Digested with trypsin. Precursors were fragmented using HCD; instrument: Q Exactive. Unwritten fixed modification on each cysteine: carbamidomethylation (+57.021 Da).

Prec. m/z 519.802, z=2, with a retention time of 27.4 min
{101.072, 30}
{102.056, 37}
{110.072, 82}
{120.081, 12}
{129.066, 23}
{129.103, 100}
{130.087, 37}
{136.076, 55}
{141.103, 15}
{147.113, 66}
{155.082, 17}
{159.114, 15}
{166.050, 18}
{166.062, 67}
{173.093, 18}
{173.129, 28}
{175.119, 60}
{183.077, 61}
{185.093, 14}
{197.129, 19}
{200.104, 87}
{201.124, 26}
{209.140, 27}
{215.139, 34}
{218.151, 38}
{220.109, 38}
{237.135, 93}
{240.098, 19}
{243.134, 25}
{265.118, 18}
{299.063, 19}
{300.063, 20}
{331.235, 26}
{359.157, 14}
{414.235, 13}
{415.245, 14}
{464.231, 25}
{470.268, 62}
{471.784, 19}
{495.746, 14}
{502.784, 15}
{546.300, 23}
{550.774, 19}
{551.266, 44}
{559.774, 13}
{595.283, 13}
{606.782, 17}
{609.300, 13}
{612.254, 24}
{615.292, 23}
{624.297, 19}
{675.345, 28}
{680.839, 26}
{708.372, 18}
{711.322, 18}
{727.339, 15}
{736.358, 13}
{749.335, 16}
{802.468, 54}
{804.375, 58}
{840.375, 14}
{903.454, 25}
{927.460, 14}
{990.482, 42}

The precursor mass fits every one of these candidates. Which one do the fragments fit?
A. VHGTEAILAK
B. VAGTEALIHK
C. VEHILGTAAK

A
Ion types: b and y; matched: 8 for A, 2 for B and 3 for C.

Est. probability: 0.99
Assigned peaks:
102.056: immonium E
110.072: immonium H
129.103: y1-H2O
130.087: y1-NH3
147.113: y1
201.124: y2-NH3
209.140: a2
218.151: y2
237.135: b2
331.235: y3
359.157: internal-GTEA
470.268: y9^2+
595.283: b6
708.372: b7
802.468: y8